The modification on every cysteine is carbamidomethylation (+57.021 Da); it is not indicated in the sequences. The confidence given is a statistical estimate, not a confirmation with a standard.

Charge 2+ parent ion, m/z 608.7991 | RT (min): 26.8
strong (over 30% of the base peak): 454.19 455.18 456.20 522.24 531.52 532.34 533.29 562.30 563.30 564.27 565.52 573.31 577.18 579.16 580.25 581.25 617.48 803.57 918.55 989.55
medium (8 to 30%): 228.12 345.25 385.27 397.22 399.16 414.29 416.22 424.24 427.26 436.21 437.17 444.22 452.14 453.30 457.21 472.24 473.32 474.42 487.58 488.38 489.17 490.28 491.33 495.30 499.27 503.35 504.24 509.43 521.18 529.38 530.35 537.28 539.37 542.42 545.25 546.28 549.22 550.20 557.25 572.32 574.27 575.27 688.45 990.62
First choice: LNADDASNAAVR - near certain
Modified residues: none; Calculated mass: 1215.5844 Da; Explained intensity: 23%; Source protein: protein disulfide-isomerase (TCDM_14523, V5DR98); Protein's organism: Trypanosoma cruzi
Ions assigned: y10 989.55; y6 617.48; y9 918.55; y8 803.57; y7 688.45; a6 572.32; y10^2 495.30; y5 530.35; y4 416.22; b2 228.12; y10 13C 990.62; y3 345.25; b5 529.38; b4-NH3 397.22; b4 414.29

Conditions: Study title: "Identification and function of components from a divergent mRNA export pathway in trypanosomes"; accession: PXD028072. Sampled organism(s): Trypanosoma cruzi Dm28c. The sample: strain: Dm28c; genotype: wild type. Protein digestion was performed with trypsin. The instrument was LTQ Orbitrap XL ETD. Expect fragment mass errors of up to 0.5 m/z.